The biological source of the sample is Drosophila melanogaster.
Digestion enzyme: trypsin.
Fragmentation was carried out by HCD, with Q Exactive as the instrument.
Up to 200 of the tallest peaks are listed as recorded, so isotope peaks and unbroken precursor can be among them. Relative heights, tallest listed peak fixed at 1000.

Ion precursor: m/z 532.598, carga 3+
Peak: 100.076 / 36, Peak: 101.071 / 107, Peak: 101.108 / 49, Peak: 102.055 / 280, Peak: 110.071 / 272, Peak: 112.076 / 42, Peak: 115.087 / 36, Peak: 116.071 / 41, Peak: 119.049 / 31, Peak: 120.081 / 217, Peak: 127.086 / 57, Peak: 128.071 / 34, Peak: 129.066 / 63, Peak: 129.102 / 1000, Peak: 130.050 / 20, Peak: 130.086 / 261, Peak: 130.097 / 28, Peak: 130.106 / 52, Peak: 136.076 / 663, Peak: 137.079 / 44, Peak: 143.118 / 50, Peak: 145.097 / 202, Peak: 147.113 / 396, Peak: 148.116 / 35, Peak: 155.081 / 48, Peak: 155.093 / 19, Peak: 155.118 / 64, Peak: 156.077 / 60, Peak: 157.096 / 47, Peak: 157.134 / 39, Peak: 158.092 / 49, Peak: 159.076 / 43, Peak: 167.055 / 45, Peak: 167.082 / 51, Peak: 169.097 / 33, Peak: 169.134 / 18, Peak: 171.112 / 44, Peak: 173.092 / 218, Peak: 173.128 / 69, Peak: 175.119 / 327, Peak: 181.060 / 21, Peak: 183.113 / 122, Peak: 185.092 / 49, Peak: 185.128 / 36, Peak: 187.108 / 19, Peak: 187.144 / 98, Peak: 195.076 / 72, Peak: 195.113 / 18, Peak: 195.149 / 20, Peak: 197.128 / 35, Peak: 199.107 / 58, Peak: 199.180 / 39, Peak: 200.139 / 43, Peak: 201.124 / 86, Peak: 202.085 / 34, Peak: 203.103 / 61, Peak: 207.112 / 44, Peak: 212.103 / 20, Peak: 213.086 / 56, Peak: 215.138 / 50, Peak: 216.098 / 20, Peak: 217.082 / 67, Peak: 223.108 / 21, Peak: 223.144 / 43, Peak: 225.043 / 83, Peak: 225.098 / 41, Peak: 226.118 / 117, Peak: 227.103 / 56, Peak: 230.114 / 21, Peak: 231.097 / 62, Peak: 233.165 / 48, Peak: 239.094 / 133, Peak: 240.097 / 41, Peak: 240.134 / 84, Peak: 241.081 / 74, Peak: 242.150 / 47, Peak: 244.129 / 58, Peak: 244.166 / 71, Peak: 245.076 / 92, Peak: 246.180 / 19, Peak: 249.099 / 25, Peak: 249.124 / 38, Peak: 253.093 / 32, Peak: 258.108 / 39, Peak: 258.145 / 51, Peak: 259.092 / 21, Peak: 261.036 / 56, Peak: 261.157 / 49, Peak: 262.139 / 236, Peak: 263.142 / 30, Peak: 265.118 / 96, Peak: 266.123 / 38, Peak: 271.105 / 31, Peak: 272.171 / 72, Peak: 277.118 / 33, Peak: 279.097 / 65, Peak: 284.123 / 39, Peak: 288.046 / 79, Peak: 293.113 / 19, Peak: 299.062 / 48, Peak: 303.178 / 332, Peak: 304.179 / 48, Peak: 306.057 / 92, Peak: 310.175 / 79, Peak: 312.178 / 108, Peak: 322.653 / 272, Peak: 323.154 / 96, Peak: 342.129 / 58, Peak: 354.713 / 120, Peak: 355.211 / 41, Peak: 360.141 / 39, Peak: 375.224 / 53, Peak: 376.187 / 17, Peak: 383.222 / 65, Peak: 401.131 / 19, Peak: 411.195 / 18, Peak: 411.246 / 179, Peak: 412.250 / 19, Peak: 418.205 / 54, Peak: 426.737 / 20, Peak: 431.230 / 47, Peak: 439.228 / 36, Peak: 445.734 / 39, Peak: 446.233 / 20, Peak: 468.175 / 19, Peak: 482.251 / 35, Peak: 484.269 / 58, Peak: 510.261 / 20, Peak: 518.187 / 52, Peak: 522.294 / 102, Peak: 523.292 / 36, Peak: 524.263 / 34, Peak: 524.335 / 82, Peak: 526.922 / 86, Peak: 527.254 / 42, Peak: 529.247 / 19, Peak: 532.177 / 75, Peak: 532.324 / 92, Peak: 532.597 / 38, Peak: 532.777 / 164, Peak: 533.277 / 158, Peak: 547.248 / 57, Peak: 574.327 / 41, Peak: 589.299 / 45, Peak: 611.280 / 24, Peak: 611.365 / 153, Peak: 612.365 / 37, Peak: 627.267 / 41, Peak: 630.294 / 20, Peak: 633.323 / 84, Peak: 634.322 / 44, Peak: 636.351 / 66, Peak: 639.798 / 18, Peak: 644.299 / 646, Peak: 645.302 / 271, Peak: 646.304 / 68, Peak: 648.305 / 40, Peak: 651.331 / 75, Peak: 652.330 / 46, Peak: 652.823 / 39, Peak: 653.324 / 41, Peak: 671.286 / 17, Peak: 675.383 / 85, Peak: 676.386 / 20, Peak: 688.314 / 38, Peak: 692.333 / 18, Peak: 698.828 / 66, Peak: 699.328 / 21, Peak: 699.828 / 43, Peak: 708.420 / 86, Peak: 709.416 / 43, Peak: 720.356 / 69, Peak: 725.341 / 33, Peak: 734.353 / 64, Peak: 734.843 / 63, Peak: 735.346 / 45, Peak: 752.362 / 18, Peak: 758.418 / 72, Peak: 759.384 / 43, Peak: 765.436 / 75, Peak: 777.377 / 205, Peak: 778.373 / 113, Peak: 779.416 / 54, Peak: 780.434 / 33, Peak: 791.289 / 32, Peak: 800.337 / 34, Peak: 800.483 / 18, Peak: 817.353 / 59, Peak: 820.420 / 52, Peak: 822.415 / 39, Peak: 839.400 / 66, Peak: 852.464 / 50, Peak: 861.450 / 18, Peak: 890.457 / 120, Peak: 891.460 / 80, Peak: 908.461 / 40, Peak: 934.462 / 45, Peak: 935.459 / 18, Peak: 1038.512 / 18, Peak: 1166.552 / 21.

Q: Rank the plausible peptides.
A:
1. KATEEEEKEFIDK (99%)

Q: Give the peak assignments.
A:
y1-18 129.102
y1 147.113
imm E 102.055
y1-17 130.086
y2 262.139
imm F 120.081
b2-17 183.113
y7-18 890.457
y4 522.294
precursor-17^3+ 526.922
y5-18 633.323
y7-18 isotope 891.460
y5 651.331
y11^2+ 698.828
y12^2+ 734.353
b7 817.353
y2-18 244.129
y6 779.416
y3 375.224
a1 101.108
y5 isotope 652.330
y5-18 isotope 634.322
b2 200.139
precursor-17^3+ isotope 527.254
y7 908.461
y10^2+ 648.305
y7-18^2+ 445.734
precursor^3+ 532.597
b6 688.314
y1 isotope 148.116
b7-17 800.337
b12^2+ 725.341
y2 isotope 263.142
b10^2+ 611.280
y9 1166.552
y11^2+ isotope 699.328
y8-18^2+ 510.261
y7-18^2+ isotope 446.233
y10-17^2+ 639.798
b6-17 671.286

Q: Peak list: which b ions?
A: b2, b6, b7, b10 and b12.